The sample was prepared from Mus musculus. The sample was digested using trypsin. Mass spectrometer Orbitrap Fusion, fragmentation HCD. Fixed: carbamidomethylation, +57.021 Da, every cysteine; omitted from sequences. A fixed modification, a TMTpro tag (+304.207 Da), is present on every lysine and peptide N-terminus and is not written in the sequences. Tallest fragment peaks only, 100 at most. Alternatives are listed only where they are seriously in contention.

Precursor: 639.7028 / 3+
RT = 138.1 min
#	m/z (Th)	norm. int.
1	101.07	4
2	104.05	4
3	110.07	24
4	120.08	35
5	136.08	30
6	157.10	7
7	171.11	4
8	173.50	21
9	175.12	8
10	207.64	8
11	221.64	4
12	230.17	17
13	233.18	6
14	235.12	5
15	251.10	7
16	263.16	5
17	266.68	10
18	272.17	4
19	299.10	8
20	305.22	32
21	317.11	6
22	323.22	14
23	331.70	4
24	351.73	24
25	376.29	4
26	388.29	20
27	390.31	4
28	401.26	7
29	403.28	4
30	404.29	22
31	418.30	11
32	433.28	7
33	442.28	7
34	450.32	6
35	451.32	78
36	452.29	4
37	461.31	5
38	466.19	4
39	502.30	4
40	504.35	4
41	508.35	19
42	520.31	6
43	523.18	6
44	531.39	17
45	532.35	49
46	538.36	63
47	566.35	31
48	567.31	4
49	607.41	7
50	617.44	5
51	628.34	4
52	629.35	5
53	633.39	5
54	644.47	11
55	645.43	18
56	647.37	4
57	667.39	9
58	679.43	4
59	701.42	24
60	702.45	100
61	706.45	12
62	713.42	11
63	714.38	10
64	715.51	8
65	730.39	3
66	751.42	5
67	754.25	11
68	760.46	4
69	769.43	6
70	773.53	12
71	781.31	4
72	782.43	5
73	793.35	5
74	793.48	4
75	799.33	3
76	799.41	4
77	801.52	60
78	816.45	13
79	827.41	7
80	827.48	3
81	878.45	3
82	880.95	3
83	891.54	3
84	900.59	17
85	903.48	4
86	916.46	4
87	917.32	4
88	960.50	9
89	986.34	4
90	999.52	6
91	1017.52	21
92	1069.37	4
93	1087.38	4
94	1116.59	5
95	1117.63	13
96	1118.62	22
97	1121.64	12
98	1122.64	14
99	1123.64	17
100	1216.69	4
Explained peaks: y1 (451.32), y2 (538.36), y3 (701.42), y4 (816.45), y5 (903.48), y6 (960.50), y7 (1017.52), y8 (1116.59), b1 (404.29), b2 (532.35), b3 (645.43), b4 (702.45), b5 (801.52), b6 (900.59), b10 (1216.69), y7-H2O (999.52), a1 (376.29), a2 (504.35), a3 (617.44), a5 (773.53), int(GV) (157.10), int(IG) (171.11), int(YS) (251.10), int(GGSD) (317.11), Q immonium (101.07), Y immonium (136.08), cleaved tag (305.22)
Best hit: VQIGVVGGSDYSK
Probability correct: 99%
Modifications: only the fixed ones; Chemical formula: C73[13C]14H143N17[15N]4O26; Error: +0.1 ppm; Bond coverage: 12 of 12; Measured neutral mass: 1916.087 Da; Order not shown by the fragments: none